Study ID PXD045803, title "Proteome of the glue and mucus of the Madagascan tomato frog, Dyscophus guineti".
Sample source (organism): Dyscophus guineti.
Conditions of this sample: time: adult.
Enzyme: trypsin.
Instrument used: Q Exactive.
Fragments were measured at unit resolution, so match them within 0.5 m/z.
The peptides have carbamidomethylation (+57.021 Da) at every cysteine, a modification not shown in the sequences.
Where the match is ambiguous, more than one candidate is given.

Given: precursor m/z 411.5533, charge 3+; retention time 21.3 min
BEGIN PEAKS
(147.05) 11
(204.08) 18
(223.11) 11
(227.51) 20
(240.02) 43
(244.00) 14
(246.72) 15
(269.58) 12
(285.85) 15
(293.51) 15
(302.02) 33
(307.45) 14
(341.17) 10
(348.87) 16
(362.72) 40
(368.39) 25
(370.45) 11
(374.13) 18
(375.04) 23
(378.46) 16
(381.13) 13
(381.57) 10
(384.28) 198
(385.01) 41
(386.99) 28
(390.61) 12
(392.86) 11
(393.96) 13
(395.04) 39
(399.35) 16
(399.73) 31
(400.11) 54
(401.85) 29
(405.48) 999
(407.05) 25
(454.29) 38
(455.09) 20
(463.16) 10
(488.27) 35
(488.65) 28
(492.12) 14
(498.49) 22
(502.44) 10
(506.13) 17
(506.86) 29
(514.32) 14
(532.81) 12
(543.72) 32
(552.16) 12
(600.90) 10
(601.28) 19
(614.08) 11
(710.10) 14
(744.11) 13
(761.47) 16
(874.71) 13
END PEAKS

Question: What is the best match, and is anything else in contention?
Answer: EKFQVM[Oxidation]LHGK (confidence 0.99)

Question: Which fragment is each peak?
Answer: 454.29: y4+ | 488.27: y8++

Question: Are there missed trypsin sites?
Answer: Missed cleavages: 1; C-terminal to K2.